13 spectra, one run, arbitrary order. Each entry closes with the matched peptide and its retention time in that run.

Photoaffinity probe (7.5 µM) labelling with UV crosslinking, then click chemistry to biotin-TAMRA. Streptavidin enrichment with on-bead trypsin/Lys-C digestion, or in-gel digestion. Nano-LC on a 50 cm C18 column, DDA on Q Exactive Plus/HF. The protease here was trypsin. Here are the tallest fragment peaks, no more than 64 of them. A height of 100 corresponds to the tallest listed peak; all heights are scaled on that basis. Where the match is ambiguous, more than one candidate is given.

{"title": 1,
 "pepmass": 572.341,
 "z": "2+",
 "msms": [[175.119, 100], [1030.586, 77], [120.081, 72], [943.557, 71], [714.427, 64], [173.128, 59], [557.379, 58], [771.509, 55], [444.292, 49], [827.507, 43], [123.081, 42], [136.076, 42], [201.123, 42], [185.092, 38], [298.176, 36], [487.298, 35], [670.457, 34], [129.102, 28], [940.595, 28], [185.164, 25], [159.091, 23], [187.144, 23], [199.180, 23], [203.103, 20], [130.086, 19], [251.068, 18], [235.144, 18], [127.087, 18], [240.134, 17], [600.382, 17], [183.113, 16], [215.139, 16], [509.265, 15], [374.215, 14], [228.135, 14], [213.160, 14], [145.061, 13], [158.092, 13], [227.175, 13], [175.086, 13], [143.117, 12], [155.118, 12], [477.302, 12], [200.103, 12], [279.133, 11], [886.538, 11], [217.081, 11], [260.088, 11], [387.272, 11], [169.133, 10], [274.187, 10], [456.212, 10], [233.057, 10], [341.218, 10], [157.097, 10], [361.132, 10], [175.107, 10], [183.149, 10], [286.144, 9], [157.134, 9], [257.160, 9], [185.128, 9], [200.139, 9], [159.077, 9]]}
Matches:
1. LSGDTLLGLVR [99%]
Annotated peaks:
internal-SG	145.061
y1-NH3	158.092
a2	173.128
y1	175.119
b2-H2O	183.113
internal-LV-CO	185.164
internal-TL-CO	187.144
internal-LL-CO	199.180
b2	201.123
internal-LV	213.160
internal-TL	215.139
internal-DT	217.081
internal-LL	227.175
b3-H2O	240.134
y2-NH3	257.160
internal-SGD	260.088
y2	274.187
y3	387.272
y4	444.292
b5-H2O	456.212
y5	557.379
y6	670.457
y7	771.509
y8	886.538
y9	943.557
y10	1030.586
RT: 72.1 min

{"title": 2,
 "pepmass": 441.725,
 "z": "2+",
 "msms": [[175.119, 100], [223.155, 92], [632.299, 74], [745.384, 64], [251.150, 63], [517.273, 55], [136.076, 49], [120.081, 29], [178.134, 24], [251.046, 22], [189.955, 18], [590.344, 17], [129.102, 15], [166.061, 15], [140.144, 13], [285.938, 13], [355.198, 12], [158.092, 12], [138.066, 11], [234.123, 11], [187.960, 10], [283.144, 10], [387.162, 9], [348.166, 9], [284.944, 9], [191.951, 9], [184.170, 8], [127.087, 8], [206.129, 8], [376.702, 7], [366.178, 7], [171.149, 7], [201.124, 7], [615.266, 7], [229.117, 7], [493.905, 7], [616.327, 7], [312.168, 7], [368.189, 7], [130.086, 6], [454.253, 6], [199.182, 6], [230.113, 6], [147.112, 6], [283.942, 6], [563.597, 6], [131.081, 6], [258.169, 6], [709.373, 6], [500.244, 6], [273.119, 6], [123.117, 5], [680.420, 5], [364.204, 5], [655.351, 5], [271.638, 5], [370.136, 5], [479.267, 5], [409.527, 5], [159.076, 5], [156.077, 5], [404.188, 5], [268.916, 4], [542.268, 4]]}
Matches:
1. HLDLNDR [99%]
Annotated peaks:
y1-NH3	158.092
y1	175.119
internal-LD-CO	201.124
a2	223.155
internal-LD	229.117
b2	251.150
y2-NH3	273.119
b3-H2O	348.166
b3	366.178
y3-NH3	387.162
y3	404.188
y4-NH3	500.244
y4	517.273
y5	632.299
y6	745.384
RT: 22.0 min

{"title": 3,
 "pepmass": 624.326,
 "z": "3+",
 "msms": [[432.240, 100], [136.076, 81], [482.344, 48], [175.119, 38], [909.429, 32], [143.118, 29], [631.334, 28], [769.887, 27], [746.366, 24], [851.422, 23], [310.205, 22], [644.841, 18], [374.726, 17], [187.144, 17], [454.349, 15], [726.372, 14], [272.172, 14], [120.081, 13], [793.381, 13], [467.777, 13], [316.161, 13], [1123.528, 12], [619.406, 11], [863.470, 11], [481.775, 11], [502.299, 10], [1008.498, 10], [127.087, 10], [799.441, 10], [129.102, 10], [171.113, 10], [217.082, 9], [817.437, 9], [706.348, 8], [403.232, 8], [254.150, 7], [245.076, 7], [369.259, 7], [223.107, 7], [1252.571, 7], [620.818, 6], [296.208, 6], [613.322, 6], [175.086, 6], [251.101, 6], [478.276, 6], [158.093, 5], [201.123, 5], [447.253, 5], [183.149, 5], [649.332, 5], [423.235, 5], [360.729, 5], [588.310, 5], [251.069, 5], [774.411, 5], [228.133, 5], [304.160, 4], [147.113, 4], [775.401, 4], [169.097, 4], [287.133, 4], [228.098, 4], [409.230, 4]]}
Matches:
1. RLVLHEDVYDEVVER [99%]
Annotated peaks:
b2-NH3^2	127.087
immonium Y	136.076
y1-NH3	158.093
y1	175.119
internal-ED-CO	217.082
internal-ED	245.076
y2-NH3	287.133
y2	304.160
b5^2	310.205
b3	369.259
b6^2	374.726
y3	403.232
b7-H2O^2	423.235
b7^2	432.240
a4	454.349
b8^2	481.775
b4	482.344
y4	502.299
y5-H2O	613.322
b5	619.406
b10^2	620.818
y5	631.334
y6	746.366
b13-H2O^2	775.401
b7	863.470
y7	909.429
y8	1008.498
y9	1123.528
y10	1252.571
RT: 52.6 min

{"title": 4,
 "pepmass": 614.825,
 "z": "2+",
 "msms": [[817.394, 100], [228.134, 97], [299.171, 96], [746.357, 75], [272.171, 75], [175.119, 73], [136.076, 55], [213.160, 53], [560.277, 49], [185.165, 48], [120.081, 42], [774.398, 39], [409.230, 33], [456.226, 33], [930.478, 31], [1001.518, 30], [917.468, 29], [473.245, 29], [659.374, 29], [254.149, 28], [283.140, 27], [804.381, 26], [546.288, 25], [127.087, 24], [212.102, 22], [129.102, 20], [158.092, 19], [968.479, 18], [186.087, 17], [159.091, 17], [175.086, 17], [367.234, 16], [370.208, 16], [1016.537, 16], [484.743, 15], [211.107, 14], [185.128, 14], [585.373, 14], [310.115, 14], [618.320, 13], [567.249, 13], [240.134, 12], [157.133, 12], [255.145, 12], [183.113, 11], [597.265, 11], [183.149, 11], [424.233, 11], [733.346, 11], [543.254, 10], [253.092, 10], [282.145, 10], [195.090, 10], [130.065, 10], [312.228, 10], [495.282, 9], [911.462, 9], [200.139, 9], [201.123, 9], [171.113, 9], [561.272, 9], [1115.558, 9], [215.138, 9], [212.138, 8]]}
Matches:
1. INALAWSPNSR [99%]
Annotated peaks:
internal-AL-CO	157.133
y1-NH3	158.092
immonium W	159.091
y1	175.119
internal-AL	185.128
internal-NA	186.087
a2	200.139
b2-NH3	211.107
internal-PN	212.102
b2	228.134
b3-NH3	282.145
b3	299.171
internal-NALA	370.208
y4	473.245
y5-NH3	543.254
y5	560.277
y6	746.357
y7	817.394
y8	930.478
y9	1001.518
y10	1115.558
RT: 55.9 min

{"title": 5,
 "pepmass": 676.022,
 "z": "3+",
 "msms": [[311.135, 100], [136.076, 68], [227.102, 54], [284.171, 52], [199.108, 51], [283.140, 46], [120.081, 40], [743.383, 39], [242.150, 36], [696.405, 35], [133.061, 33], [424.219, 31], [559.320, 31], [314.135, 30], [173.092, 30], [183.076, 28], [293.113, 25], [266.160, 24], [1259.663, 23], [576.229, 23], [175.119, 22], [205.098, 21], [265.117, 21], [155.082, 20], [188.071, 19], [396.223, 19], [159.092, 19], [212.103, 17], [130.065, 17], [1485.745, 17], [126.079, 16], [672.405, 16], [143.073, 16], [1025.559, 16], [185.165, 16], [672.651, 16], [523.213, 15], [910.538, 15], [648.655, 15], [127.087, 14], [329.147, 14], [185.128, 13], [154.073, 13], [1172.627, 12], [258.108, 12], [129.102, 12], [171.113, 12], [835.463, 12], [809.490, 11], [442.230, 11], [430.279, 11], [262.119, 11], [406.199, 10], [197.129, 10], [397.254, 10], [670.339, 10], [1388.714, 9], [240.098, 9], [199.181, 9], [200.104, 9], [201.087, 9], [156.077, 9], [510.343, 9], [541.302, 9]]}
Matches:
1. EAGALVPESFDTLGELIHK [99%]
Annotated peaks:
immonium F	120.081
y1-H2O	129.102
a2	173.092
b2-H2O	183.076
internal-AGA	200.104
b2	201.087
b3-H2O	240.098
internal-GAL	242.150
b3	258.108
y2-H2O	266.160
y2	284.171
b4-H2O	311.135
internal-PES	314.135
b4	329.147
y3	397.254
b5-H2O	424.219
b5	442.230
y4	510.343
b6	541.302
internal-PESFD	576.229
precursor-NH3^3	670.339
y6	696.405
y13^2	743.383
y7	809.490
y8	910.538
y9	1025.559
y10	1172.627
y11	1259.663
y12	1388.714
y13	1485.745
RT: 80.3 min

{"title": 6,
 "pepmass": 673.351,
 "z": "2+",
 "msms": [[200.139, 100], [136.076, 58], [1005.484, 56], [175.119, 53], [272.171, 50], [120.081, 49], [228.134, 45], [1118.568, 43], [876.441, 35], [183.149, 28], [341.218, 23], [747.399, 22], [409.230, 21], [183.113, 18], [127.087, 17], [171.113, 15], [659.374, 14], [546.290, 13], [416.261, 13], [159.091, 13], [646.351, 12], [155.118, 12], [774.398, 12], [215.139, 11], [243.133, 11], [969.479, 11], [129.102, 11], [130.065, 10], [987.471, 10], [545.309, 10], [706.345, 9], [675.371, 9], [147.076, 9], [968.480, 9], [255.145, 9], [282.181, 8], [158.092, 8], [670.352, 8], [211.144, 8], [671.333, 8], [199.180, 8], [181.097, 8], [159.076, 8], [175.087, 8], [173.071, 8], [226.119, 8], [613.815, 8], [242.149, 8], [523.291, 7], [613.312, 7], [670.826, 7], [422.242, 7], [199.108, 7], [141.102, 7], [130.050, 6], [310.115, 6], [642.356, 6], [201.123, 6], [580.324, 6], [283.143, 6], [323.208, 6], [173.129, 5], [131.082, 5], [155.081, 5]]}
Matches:
1. NLLEETTELQR [99%]
Annotated peaks:
y1-NH3	158.092
y1	175.119
a2	200.139
internal-LE-CO	215.139
b2	228.134
internal-LQ	242.149
internal-LE	243.133
b3-H2O	323.208
b3	341.218
y3	416.261
y4	545.309
y5	646.351
y6	747.399
y7	876.441
y8-H2O	987.471
y8	1005.484
y9	1118.568
RT: 57.8 min

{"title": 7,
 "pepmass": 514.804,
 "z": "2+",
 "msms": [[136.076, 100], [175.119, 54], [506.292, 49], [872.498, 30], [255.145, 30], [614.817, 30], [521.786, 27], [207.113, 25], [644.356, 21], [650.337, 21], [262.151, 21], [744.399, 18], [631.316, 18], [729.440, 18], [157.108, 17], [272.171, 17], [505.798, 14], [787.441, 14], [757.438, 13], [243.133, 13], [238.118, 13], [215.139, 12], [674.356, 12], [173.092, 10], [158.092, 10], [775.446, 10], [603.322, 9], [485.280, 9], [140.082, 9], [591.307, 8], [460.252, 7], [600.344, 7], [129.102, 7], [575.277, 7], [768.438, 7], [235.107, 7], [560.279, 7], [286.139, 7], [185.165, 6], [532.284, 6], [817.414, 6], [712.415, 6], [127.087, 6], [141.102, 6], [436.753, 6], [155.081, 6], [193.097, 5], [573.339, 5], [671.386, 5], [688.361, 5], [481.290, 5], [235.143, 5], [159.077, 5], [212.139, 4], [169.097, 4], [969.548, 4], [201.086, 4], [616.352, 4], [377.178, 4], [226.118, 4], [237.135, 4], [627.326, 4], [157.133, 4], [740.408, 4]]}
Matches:
1. RPGGIYIPR [99%]
Annotated peaks:
internal-PG-CO	127.087
immonium Y	136.076
internal-PG	155.081
y1-H2O	157.108
y1-NH3	158.092
y1	175.119
b2-NH3	237.135
y2-NH3	255.145
y2	272.171
y8^2	436.753
b5	481.290
precursor-H2O^2	505.798
precursor-NH3^2	506.292
b6-NH3	627.326
b6	644.356
a7	729.440
b7-NH3	740.408
b7	757.438
y7	775.446
y8	872.498
RT: 36.0 min

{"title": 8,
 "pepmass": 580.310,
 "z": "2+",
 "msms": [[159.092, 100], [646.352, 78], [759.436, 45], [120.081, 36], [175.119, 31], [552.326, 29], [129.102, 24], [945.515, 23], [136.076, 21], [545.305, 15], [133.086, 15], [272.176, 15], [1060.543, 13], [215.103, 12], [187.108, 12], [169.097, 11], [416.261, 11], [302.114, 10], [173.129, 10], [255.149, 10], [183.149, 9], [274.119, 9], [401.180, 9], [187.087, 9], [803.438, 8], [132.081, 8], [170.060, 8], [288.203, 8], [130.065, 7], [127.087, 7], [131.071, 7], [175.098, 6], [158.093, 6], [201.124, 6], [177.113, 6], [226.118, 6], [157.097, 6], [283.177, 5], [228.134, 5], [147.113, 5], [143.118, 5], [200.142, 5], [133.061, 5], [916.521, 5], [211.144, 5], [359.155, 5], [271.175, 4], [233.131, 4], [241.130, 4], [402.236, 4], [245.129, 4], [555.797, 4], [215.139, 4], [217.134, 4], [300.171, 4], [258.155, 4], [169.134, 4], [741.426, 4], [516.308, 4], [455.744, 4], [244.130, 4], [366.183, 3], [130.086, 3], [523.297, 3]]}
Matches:
1. VDWLTEQLR [99%]
Annotated peaks:
y1-NH3	158.093
immonium W	159.092
y1	175.119
a2	187.108
b2	215.103
internal-LT	215.139
y2-NH3	271.175
internal-WL-CO	272.176
internal-DW-CO	274.119
y2	288.203
internal-WL	300.171
internal-DW	302.114
internal-TEQ	359.155
b3	401.180
y3	416.261
y4	545.305
y5	646.352
y6-H2O	741.426
y6	759.436
y7	945.515
y8	1060.543
RT: 66.3 min

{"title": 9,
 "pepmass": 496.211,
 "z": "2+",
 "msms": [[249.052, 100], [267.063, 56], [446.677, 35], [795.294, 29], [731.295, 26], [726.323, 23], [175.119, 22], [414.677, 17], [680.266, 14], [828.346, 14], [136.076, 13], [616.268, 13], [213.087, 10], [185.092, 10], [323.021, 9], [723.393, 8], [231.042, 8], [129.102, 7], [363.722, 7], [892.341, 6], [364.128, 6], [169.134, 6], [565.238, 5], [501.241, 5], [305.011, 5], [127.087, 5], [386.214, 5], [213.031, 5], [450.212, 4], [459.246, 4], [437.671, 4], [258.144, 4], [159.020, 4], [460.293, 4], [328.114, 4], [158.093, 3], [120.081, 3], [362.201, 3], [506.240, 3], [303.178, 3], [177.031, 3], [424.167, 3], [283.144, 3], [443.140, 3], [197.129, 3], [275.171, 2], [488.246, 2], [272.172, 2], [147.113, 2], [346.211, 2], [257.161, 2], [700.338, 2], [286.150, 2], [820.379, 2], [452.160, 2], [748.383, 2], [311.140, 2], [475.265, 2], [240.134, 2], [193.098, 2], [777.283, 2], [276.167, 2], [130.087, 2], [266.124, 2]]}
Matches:
1. VPDDDM(+15.99)QR [99%]
Annotated peaks:
y1-NH3	158.093
a2	169.134
y1	175.119
b2	197.129
y2-NH3	286.150
y2	303.178
internal-PDD	328.114
y3-CH4SO	386.214
y7-CH4SO^2	414.677
y7-H2O^2	437.671
internal-PDDD	443.140
y7^2	446.677
y3	450.212
y4-CH4SO	501.241
y4	565.238
y5-CH4SO	616.268
y5	680.266
y6-CH4SO	731.295
y6-H2O	777.283
y6	795.294
y7-CH4SO	828.346
y7	892.341
RT: 15.3 min

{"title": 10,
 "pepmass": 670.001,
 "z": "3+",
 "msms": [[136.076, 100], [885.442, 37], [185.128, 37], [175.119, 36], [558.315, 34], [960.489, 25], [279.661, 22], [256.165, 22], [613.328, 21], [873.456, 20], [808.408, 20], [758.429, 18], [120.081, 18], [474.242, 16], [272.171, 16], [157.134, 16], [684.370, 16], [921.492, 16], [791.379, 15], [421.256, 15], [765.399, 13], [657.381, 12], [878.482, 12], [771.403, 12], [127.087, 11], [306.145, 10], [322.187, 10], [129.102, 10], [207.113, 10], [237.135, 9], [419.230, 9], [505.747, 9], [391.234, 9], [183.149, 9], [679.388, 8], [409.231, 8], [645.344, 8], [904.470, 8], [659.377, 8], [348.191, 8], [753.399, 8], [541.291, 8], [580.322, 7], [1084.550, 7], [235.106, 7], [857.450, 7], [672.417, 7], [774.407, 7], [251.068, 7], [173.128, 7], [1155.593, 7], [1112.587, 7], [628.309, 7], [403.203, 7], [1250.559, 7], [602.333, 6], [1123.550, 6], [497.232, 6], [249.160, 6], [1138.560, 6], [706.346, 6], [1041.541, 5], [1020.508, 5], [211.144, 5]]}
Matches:
1. VRDIEASNYSDTVHVFR [99%]
Annotated peaks:
b2-NH3^2	120.081
immonium Y	136.076
y1	175.119
internal-VH	237.135
y4^2	279.661
y2	322.187
y3	421.256
y4-NH3	541.291
y4	558.315
b5	613.328
y5	657.381
b6	684.370
y6	758.429
b7	771.403
a8	857.450
y7	873.456
b8	885.442
y8	960.489
y9	1123.550
b11	1250.559
RT: 49.1 min

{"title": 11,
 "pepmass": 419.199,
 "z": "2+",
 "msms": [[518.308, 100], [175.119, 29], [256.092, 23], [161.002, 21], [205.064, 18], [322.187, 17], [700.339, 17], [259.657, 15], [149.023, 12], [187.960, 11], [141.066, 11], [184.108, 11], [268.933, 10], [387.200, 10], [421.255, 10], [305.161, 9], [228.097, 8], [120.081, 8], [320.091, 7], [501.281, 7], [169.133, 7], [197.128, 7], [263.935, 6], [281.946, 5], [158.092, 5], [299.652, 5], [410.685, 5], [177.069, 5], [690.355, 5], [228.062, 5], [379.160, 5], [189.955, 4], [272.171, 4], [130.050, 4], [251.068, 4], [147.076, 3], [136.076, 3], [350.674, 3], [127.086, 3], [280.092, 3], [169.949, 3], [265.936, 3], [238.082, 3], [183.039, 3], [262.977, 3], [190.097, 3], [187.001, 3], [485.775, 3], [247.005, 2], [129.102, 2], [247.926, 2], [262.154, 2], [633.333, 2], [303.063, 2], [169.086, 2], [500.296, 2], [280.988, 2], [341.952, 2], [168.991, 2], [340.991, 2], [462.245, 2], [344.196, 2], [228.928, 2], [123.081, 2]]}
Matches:
1. M(+15.99)GDPVFR [99%]
Annotated peaks:
immonium F	120.081
b2-CH4SO	141.066
y1-NH3	158.092
internal-PV-CO	169.133
y1	175.119
a2	177.069
internal-PV	197.128
b2	205.064
b3-CH4SO	256.092
y4^2	259.657
y2-NH3	305.161
b3	320.091
y2	322.187
internal-PVF	344.196
precursor-CH4SO^2	387.200
precursor-NH3^2	410.685
y3	421.255
y4-H2O	500.296
y4-NH3	501.281
y4	518.308
y5	633.333
y6	690.355
RT: 31.1 min

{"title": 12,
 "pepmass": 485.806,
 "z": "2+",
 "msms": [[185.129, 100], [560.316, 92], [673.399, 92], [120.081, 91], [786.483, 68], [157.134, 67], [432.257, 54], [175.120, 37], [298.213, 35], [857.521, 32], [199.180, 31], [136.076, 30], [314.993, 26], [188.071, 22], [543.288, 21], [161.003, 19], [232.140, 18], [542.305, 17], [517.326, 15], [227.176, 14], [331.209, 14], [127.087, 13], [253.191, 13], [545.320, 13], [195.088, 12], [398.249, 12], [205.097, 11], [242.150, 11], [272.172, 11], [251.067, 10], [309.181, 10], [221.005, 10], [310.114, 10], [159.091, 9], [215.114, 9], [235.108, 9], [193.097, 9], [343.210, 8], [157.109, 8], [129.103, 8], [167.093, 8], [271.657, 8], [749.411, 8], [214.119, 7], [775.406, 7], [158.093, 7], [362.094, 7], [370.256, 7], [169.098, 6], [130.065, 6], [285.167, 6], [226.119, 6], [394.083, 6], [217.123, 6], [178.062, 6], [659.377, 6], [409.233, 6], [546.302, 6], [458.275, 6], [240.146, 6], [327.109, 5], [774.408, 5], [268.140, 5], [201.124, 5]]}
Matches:
1. LALLQTVGR [99%]
Annotated peaks:
y1-H2O	157.109
a2	157.134
y1-NH3	158.093
y1	175.120
b2	185.129
internal-LL-CO	199.180
internal-TV	201.124
y2-NH3	215.114
internal-LL	227.176
y2	232.140
internal-LQ	242.150
y5-H2O^2	271.657
b3	298.213
y3	331.209
y4	432.257
y5-H2O	542.305
y5-NH3	543.288
y5	560.316
y6	673.399
y7	786.483
y8	857.521
RT: 57.5 min

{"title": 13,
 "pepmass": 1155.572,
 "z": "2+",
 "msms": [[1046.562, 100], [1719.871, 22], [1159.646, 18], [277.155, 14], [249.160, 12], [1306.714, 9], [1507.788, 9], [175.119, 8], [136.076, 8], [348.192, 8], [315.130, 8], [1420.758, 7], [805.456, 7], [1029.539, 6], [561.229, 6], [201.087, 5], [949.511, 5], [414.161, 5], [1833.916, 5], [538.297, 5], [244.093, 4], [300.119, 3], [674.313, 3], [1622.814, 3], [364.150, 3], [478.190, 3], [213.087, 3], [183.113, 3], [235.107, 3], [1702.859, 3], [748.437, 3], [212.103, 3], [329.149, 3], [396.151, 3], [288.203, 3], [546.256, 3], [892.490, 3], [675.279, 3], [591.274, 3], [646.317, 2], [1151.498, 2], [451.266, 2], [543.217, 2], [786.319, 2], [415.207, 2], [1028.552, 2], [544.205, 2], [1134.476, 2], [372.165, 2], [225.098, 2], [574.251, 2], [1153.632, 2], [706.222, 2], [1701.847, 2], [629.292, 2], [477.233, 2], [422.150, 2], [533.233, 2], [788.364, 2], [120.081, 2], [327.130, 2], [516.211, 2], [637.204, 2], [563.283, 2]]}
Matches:
1. IYAENPDSNFLPGSGPLSYLR [99%]
Annotated peaks:
immonium F	120.081
immonium Y	136.076
y1	175.119
internal-AE	201.087
internal-NP	212.103
internal-PD	213.087
internal-YA	235.107
internal-EN	244.093
a2	249.160
b2	277.155
y2	288.203
internal-PDS	300.119
internal-AEN	315.130
internal-NPD	327.130
b3	348.192
internal-YAE	364.150
internal-NPDS	414.161
y3	451.266
b4	477.233
internal-YAEN	478.190
y4	538.297
internal-PDSNF	561.229
a5	563.283
b5-NH3	574.251
b5	591.274
internal-PDSNFL	674.313
y6	748.437
y7	805.456
y8	892.490
y9	949.511
y10-H2O	1028.552
y10-NH3	1029.539
y10	1046.562
b10-NH3	1134.476
b10	1151.498
y11	1159.646
y12	1306.714
y13	1420.758
y14	1507.788
y15	1622.814
y16-H2O	1701.847
y16-H2O+i	1702.859
y16	1719.871
y17	1833.916
RT: 81.5 min